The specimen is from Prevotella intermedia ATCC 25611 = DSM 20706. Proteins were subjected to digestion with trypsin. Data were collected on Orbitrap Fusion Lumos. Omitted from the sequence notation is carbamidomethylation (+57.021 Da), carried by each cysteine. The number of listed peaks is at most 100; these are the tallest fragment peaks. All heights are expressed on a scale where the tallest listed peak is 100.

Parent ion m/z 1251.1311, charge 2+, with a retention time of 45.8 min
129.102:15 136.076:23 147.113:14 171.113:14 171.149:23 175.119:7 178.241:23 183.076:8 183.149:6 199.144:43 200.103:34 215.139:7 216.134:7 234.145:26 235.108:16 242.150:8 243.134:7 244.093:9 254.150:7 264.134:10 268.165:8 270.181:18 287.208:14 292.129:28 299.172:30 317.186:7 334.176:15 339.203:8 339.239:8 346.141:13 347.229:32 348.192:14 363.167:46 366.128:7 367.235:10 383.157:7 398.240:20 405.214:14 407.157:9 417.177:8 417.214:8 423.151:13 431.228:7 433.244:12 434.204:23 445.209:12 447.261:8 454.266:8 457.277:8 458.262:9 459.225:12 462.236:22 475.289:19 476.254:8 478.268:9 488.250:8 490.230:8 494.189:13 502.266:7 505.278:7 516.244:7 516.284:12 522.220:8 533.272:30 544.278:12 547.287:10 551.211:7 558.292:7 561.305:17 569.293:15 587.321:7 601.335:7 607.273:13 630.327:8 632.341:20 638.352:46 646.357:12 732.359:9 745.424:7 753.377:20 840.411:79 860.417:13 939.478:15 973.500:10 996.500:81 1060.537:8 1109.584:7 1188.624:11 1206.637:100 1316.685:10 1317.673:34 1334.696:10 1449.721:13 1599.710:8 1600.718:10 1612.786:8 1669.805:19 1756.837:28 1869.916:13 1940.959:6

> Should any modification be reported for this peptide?
Nope.

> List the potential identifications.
{"VVAQYALSGYDQPIGVSDYQLSK": "very high, 99%"}

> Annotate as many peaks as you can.
147.113 is y1 | 234.145 is y2 | 347.229 is y3 | 475.289 is y4 | 638.352 is y5 | 753.377 is y6 | 840.411 is y7 | 939.478 is y8 | 996.500 is y9 | 1109.584 is y10 | 1206.637 is y11 | 1334.696 is y12 | 1449.721 is y13 | 1612.786 is y14 | 1669.805 is y15 | 1756.837 is y16 | 1869.916 is y17 | 1940.959 is y18 | 199.144 is b2 | 270.181 is b3 | 398.240 is b4 | 561.305 is b5 | 632.341 is b6 | 745.424 is b7 | 129.102 is y1-H2O | 216.134 is y2-H2O | 457.277 is y4-H2O | 458.262 is y4-NH3 | 1188.624 is y11-H2O | 1316.685 is y12-H2O | 1317.673 is y12-NH3 | 544.278 is b5-NH3 | 171.149 is a2 | 171.113 is int VA | 200.103 is int AQ | 235.108 is int YA | 242.150 is int QL | 244.093 is int DQ | 264.134 is int QY-CO | 268.165 is int PIG | 292.129 is int QY | 299.172 is int VAQ | 339.203 is int QPI | 348.192 is int YAL | 363.167 is int AQY | 366.128 is int SDY | 367.235 is int PIGV | 405.214 is int YQL | 407.157 is int YDQ | 423.151 is int SGYD | 434.204 is int AQYA | 454.266 is int PIGVS | 462.236 is int VAQY | 476.254 is int QYAL | 494.189 is int SDYQ | 569.293 is int PIGVSD | 136.076 is Imm-Y

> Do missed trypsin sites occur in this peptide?
None present.

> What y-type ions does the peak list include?
y1, y2, y3, y4, y5, y6, y7, y8, y9, y10, y11, y12, y13, y14, y15, y16, y17 and y18.

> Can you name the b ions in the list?
b2, b3, b4, b5, b6 and b7.